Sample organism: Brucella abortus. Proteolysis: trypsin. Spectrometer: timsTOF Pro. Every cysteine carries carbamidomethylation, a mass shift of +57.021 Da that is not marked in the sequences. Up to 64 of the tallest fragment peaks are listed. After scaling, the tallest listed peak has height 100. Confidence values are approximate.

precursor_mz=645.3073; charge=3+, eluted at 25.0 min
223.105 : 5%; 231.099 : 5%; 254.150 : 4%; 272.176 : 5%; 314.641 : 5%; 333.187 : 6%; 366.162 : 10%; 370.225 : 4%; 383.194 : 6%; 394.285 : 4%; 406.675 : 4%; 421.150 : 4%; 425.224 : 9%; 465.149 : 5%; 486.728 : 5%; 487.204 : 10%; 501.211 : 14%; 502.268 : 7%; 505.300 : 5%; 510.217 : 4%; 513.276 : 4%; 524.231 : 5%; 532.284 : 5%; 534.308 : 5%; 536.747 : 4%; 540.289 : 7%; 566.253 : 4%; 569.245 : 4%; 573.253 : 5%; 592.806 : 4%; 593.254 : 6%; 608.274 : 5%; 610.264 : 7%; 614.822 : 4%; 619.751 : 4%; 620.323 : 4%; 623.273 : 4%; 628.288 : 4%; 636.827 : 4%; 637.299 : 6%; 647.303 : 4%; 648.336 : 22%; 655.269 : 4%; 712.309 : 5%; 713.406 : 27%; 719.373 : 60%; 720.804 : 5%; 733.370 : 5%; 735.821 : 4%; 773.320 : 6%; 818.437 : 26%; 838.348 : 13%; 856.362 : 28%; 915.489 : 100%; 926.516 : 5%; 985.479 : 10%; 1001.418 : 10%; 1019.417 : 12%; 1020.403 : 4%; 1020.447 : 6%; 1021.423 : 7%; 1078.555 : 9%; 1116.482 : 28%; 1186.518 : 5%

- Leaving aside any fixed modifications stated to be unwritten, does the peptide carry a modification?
  No modifications to list.

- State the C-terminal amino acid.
  Arginine, i.e. R.

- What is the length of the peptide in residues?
  It has 19 residues.

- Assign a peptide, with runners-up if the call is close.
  {"MPHSASTGSYPVADSLSAR": "99%"}

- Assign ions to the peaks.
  [(915.489, "y9"), (719.373, "y7"), (856.362, "b9"), (1116.482, "b11"), (818.437, "y8"), (648.336, "y6"), (501.211, "b10-H2O^2+"), (838.348, "b9-H2O"), (1019.417, "b10"), (366.162, "b3"), (1001.418, "b10-H2O"), (1078.555, "y10"), (383.194, "PVAD internal"), (593.254, "b6-H2O"), (333.187, "y3"), (712.309, "b7"), (524.231, "b5"), (608.274, "b12^2+"), (735.821, "b15-H2O^2+"), (510.217, "b10^2+")]

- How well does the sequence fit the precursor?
  The theoretical m/z is 645.3073, which gives an error of 0.0 ppm.

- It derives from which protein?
  GDP-perosamine synthase (BruAb1_0544, Q57EK4), residues 316 to 334.

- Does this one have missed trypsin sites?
  Zero missed sites.